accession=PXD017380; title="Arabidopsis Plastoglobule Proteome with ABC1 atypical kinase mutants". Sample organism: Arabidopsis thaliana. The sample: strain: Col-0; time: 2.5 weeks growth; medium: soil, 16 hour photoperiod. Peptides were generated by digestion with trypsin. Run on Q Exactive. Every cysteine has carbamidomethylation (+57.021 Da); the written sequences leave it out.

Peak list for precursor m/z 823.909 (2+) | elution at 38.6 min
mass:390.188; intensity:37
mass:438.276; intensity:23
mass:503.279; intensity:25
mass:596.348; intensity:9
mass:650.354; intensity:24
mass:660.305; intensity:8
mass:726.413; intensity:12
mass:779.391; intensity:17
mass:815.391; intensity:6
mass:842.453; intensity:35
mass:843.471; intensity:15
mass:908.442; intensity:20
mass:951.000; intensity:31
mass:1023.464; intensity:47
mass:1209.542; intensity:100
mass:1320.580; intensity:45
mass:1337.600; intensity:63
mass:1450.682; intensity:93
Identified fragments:
503.28 → y5
650.35 → y6 +F
779.39 → y7 +E
908.44 → y8 +E
1023.46 → y9 +D
1209.54 → y10 +W
1337.60 → y11 +Q
1450.68 → y12 +I
438.28 → b4
1320.58 → y11-NH3
660.31 → y11-H2O++
815.39 → p-NH3++
Rank 1: PVIQWDEEFIGEGK
Chance of being right: 99%
Next best: none
Formula: C76H111N17O24
Theoretical neutral mass: 1645.7988 Da
Neutral mass: 1645.803 Da
Order not shown by the fragments: P1-V2, I10-K14